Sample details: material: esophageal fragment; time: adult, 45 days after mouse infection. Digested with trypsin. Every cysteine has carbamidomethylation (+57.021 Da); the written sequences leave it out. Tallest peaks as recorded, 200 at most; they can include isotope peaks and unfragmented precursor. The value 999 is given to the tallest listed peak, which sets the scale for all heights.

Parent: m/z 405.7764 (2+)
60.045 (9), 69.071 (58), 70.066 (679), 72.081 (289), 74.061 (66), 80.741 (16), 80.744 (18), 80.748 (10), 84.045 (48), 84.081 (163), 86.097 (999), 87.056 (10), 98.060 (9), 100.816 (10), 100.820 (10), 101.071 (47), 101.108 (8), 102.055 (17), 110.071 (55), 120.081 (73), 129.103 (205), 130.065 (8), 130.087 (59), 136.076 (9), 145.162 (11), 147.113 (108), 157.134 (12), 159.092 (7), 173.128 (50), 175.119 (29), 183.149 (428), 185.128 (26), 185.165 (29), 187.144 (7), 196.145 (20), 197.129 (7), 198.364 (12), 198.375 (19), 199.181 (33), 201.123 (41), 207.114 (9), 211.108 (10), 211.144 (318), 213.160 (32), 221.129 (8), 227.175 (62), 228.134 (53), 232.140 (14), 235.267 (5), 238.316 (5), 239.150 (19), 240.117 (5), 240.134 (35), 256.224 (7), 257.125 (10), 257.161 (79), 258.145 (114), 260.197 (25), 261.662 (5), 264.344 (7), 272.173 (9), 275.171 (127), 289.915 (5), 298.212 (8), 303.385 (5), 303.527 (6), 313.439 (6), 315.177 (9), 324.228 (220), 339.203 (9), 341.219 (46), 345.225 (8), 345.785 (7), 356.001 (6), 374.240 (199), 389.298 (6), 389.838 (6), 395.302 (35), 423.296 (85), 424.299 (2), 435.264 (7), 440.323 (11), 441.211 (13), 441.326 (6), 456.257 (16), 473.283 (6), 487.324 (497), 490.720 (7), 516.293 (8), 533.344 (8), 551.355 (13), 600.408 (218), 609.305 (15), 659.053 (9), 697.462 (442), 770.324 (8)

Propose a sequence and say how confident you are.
{"IPIIVQK": "99%"}

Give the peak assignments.
86.097 L/I immonium | 70.066 P immonium | 487.324 y4 | 697.462 y6 | 183.149 a2 | 211.144 b2 | 72.081 V immonium | 324.228 b3 | 600.408 y5 | 129.103 y1-H2O | 374.240 y3 | 84.081 K-NH3 immonium | 275.171 y2 | 258.145 y2-NH3 | 147.113 y1 | 423.296 internal PIIV | 257.161 y2-H2O | 227.175 internal II | 130.087 y1-NH3 | 228.134 internal VQ | 84.045 Q-NH3 immonium | 101.071 Q immonium | 341.219 internal IVQ | 199.181 internal II-CO | 213.160 internal IV | 185.165 internal IV-CO | 551.355 internal PIIVQ | 101.108 K immonium | 424.299 internal PIIV+i

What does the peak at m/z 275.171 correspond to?
Assignment for m/z 275.171: y2, i.e. the last 2 residues (QK), charge 1+.

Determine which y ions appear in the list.
y1, y2, y3, y4, y5 and y6.